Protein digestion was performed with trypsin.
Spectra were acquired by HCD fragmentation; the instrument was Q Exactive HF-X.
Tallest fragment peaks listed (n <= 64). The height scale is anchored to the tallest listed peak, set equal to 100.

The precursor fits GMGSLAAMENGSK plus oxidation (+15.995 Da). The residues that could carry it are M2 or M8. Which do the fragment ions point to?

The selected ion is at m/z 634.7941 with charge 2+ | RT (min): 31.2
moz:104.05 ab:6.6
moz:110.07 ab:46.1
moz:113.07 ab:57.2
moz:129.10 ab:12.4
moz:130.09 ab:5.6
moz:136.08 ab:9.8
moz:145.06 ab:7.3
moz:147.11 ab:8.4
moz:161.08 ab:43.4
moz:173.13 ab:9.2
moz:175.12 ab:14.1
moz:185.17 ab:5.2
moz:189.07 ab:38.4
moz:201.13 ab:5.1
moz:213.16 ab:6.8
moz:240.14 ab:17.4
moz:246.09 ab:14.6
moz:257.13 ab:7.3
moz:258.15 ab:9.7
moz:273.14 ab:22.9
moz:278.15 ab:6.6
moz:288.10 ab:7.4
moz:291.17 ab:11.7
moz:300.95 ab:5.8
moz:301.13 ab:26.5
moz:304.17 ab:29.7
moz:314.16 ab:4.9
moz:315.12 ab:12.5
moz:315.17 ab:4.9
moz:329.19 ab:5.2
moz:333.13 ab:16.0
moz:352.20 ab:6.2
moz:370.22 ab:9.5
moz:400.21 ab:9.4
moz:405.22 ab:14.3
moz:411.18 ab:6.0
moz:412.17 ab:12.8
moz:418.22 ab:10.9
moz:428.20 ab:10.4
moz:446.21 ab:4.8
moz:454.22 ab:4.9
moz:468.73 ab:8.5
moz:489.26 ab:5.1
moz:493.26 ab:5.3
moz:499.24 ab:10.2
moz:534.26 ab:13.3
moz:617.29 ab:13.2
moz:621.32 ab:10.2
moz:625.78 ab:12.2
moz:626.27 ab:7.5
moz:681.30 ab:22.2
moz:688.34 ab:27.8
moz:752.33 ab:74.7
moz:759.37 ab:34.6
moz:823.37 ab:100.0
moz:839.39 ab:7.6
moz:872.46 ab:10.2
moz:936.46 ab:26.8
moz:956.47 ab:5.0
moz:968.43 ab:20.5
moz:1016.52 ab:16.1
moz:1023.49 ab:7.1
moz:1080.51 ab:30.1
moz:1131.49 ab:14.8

Compatible with b2 at 189.07, y7 at 752.33 and y8 at 823.37: M8. Not compatible: M2. Assigned site M8: GMGSLAAM(+15.99)ENGSK.

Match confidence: 0.99
Assigned peaks:
104.05 immonium M
129.10 y1-H2O
130.09 y1-NH3
145.06 internal GS
147.11 y1
161.08 a2
173.13 internal SL-CO
189.07 b2
201.13 internal SL
240.14 internal GSL-H2O
246.09 b3
258.15 internal GSL
291.17 y3
315.12 b4-H2O
329.19 internal GSLA
333.13 b4
405.22 y4
418.22 a5
428.20 b5-H2O
446.21 b5
468.73 y9++
499.24 b6-H2O
534.26 y5
626.27 p-NH3++
681.30 y6
688.34 y7-CH4SO
752.33 y7
759.37 y8-CH4SO
823.37 y8
872.46 y9-CH4SO
936.46 y9
1016.52 y11-CH4SO
1023.49 y10
1080.51 y11